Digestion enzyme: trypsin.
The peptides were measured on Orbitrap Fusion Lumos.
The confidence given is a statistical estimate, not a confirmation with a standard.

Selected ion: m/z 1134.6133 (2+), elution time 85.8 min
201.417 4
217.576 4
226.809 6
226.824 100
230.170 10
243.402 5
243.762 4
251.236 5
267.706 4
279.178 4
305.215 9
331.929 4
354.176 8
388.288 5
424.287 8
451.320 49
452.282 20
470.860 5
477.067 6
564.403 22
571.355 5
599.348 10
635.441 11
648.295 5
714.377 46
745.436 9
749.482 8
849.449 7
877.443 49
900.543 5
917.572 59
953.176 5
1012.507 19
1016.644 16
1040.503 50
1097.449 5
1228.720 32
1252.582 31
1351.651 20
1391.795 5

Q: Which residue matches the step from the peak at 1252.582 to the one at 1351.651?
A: They sit 99.069 apart, and that matches valine (V) (residue mass 99.068).

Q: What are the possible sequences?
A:
- [TMTpro]-FFDYYPDVPANAIK[TMTpro] (confident, 99%)

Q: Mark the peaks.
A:
y6: 917.572
b5: 1040.503
y1: 451.320
b4: 877.443
b3: 714.377
y9: 1228.720
b7: 1252.582
y2: 564.403
b8: 1351.651
b1: 452.282
a5: 1012.507
y7: 1016.644
y3: 635.441
b2: 599.348
tag ion: 305.215
y4: 749.482
PANA internal: 354.176
a1: 424.287
a4: 849.449
y6-NH3: 900.543
a2: 571.355
y10: 1391.795

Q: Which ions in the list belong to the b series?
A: b1, b2, b3, b4, b5, b7 and b8.